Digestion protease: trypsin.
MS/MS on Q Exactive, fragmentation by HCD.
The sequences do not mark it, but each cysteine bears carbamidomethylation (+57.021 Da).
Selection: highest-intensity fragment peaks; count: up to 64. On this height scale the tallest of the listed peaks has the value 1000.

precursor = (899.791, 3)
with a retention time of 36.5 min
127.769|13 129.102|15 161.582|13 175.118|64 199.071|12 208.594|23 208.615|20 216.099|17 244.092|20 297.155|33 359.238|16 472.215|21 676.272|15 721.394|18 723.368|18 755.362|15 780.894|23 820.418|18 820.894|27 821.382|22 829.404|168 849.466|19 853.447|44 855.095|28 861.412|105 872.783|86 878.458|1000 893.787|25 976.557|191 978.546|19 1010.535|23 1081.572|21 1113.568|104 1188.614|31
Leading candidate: RGEEGM(ox)PLNAANPRPN(deam)NIYGQIIR 0.90
Modified residues: oxidation on M6 and deamidation on N16
Calculated mass: 2696.3453 Da
Cleavages seen: 7 of 23
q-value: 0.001
Ion assignments:
175.118,y1+
472.215,b4+
676.272,b6+
721.394,y12++
755.362,b14++
849.466,y15++
861.412,b16++
878.458,precursor-CH4SO+++
893.787,precursor-H2O+++
976.557,y8+
1081.572,y20-CH4SO++
1113.568,y20++
1188.614,y10+